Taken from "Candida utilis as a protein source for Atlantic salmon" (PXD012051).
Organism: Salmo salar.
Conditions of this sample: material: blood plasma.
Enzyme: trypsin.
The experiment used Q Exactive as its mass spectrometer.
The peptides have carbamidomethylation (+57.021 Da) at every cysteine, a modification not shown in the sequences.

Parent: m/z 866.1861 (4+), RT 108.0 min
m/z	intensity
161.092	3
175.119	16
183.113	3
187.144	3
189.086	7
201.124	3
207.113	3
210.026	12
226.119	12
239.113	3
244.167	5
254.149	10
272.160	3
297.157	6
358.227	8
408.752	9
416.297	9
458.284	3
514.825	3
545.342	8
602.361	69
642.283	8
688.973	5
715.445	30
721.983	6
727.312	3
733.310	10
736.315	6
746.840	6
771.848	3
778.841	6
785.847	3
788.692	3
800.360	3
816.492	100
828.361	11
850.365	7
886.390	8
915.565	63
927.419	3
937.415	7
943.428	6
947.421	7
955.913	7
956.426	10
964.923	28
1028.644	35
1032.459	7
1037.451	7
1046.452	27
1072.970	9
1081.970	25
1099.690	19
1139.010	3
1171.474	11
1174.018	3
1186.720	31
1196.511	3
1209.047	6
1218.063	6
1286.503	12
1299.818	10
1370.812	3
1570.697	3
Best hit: TSTGGTHWGGNDDKGVEATGYALSALVTLGELKR
Estimated confidence: 0.99
Calculated monoisotopic mass: 3460.7223 Da; Precursor mass error: -2.0 ppm; Share of listed intensity explained: 79%; Bonds covered: 21 of 33; Protein: Complement C3 (LOC106569365, A0A1S3LZ12); Residues: 1197-1230; Observed mass: 3460.715 Da; Residues the ladder does not order: T1-S2, T3-H7, G9-D12, K14-G15, A18-G20, L32-K33
Annotation:
mz,ion
816.492,y7
602.361,y5
915.565,y8
1028.644,y9
1186.720,y11
715.445,y6
964.923,b20(2+)
1046.452,b21(2+)
1081.970,b22(2+)
1099.690,y10
175.119,y1
1286.503,b13
1171.474,b12
828.361,b8
254.149,ALS-H2O internal
1072.970,b22-H2O(2+)
408.752,y7(2+)
416.297,y3
642.283,b7
358.227,y6(2+)
545.342,y4
1037.451,b21-H2O(2+)
189.086,b2
850.365,b17(2+)
955.913,b20-H2O(2+)
736.315,b15(2+)
1209.047,b25-NH3(2+)
785.847,b16(2+)
272.160,ALS internal
183.113,LS-H2O internal
239.113,TH internal
458.284,y8(2+)
161.092,a2
201.124,LS internal
1570.697,b16
727.312,b15-H2O(2+)
514.825,y9(2+)